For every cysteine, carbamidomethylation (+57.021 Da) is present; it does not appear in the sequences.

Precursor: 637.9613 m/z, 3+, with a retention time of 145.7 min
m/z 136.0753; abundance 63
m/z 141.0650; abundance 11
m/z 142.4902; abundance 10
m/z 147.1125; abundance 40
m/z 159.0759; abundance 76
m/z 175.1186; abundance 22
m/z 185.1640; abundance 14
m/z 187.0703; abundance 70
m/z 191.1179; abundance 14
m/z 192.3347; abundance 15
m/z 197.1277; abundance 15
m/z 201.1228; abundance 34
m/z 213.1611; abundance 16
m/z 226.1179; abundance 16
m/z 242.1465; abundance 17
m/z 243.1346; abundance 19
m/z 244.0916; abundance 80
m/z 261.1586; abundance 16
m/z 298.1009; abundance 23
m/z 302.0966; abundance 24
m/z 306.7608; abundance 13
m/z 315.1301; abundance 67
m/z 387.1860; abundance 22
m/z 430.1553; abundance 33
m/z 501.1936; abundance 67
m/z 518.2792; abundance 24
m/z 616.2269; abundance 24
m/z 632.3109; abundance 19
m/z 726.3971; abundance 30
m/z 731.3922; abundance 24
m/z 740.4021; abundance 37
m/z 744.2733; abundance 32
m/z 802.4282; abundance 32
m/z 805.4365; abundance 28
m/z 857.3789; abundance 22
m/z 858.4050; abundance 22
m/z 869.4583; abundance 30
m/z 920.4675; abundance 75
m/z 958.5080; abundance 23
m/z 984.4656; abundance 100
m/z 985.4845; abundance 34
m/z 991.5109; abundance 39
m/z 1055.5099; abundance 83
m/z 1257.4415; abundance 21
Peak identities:
147.1125	y1
740.4021	y6
869.4583	y7
984.4656	y8
1055.5099	y9
187.0703	b2
302.0966	b3
430.1553	b4
501.1936	b5
616.2269	b6
744.2733	b7
857.3789	b8
920.4675	y8-CH4SO
991.5109	y9-CH4SO
159.0759	a2
185.1640	LV-CO internal
201.1228	SL internal
213.1611	LV internal
244.0916	DQ internal
315.1301	ADQ internal
Ranked matches: {"DADQADQIADEFM(+15.99)SLVK": 0.99}
Mods: oxidation on M13 | Theoretical neutral mass: 1910.8568 Da | Precursor error: +2.8 ppm | Cleavages seen: 11 of 16 | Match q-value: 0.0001 | Protein match: Peroxisomal bifunctional enzyme (MEDL_8554, A0A8S3QAR5) | Species: Mytilus edulis | Order taken from the database: D1-A2, F12-V16

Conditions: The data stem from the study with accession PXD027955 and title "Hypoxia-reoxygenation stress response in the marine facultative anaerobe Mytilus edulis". organism=Mytilus edulis. Sample details: material: digestive gland mitochondria; extract: phosphoprotein enrichment; treatment: normoxic control. Proteolysis: trypsin. Recorded on Q Exactive.